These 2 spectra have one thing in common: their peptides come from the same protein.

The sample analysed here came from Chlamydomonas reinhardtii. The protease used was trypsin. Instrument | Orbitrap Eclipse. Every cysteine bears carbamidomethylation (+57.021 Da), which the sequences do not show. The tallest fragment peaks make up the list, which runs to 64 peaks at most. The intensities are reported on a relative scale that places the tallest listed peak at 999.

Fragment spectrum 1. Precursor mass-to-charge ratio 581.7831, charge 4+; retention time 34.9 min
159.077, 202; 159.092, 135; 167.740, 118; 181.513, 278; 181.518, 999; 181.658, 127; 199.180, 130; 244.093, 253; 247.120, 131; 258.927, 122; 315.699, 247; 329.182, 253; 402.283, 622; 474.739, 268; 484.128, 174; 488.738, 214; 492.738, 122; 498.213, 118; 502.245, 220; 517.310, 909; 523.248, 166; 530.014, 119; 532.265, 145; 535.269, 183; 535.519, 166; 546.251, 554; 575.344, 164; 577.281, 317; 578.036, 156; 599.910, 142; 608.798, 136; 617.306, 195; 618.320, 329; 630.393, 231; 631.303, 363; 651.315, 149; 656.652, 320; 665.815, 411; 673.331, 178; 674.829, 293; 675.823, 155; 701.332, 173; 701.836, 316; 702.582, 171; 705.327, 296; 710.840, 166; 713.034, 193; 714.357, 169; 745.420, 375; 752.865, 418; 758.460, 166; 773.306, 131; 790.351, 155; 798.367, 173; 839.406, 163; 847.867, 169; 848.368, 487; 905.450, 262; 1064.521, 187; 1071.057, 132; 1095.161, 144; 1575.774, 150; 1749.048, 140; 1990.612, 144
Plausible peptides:
* GEGIHTMLHDAVSACDIDVRK (prob. 0.99)
Labelled peaks: 159.08 = a2; 244.09 = b3; 315.70 = y5(2+); 329.18 = int. AVSA; 402.28 = y3; 488.74 = b9(2+); 517.31 = y4; 532.27 = y9(2+); 535.27 = y19(4+); 535.52 = y19(4+)+i; 546.25 = b10(2+); 577.28 = y15(3+); 608.80 = y11-17(2+); 630.39 = y5; 631.30 = b12(2+); 656.65 = y17(3+); 665.82 = b13-18(2+); 701.33 = b14-18(2+); 745.42 = y6; 790.35 = b15(2+); 839.41 = b8; 847.87 = b16(2+); 905.45 = y7

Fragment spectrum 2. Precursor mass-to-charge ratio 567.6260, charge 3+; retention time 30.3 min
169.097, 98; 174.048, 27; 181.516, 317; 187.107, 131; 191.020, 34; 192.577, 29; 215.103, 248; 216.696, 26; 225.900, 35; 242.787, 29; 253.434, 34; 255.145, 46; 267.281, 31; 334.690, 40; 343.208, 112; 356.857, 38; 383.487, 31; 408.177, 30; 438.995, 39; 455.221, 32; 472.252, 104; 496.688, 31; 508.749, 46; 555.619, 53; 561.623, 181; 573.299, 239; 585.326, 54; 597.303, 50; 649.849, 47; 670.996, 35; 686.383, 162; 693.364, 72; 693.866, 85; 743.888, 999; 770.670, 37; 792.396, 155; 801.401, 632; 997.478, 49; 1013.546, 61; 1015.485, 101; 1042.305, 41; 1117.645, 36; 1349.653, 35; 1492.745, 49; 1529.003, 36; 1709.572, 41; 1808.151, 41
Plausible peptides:
* VDTSERPVMLTEAPR (prob. 0.99)
Labelled peaks: 169.10 = int. AP; 187.11 = a2; 215.10 = b2; 255.15 = y2-17; 334.69 = y6-18(2+); 343.21 = y3; 455.22 = y4-17; 472.25 = y4; 561.62 = p-18(3+); 573.30 = y5; 585.33 = y10(2+); 649.85 = y11(2+); 686.38 = y6; 693.36 = y12(2+); 693.87 = y12(2+)+i; 743.89 = y13(2+); 792.40 = y14-18(2+); 801.40 = y14(2+); 997.48 = b9-18; 1013.55 = y9; 1015.49 = b9

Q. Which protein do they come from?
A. Actin-related protein (ACT2, O24426).

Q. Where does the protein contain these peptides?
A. VDTSERPVMLTEAPR (100-114), GEGIHTMLHDAVSACDIDVRK (276-296).

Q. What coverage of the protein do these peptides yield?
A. Of the 380 residues in the protein, the peptides cover 36, or 9%.